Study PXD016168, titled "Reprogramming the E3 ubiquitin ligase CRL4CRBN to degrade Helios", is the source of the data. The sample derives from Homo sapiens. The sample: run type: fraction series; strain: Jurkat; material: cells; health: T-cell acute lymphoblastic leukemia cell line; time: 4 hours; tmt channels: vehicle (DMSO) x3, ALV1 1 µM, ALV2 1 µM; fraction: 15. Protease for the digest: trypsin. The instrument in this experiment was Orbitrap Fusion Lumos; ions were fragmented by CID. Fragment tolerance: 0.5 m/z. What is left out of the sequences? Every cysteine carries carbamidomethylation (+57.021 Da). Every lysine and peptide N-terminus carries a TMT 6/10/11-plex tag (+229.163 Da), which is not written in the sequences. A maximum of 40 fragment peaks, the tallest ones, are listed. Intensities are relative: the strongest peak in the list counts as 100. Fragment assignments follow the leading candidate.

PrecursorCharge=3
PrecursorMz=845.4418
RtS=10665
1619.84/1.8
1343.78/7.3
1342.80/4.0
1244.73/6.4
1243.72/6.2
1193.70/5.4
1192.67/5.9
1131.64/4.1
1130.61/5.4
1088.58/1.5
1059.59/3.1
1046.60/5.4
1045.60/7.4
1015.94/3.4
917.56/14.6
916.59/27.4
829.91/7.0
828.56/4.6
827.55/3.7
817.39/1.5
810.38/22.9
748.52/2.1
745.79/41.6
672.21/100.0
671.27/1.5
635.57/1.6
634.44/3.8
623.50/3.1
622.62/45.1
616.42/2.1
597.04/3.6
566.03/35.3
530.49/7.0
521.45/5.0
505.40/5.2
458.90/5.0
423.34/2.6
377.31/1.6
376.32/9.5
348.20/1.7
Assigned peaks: 376.32: y1 +K; 505.40: y2 +E; 634.44: y3 +Q[Deamidated]; 748.52: y4 +N; 916.59: y6 +AP; 458.90: y6++; 1045.60: y7 +E; 1192.67: y8 +F; 597.04: y8++; 1059.59: b8; 1130.61: b9 +A; 566.03: b9++; 1243.72: b10 +L; 622.62: b10++; 1342.80: b11 +V; 672.21: b11++; 745.79: b12++ +F; 810.38: b13++ +E; 616.42: y3-H2O; 377.31: y1 isotope; 635.57: y3 isotope; 917.56: y6 isotope; 1046.60: y7 isotope; 1131.64: b9 isotope; 1193.70: y8 isotope
Possible peptides:
* AEDNADTLALVFEAPNQ[Deamidated]EK (fair, 80%)
* AEDNADTLALVFEAPN[Deamidated]QEK (speculative, 15%)
The fragments leave the site open.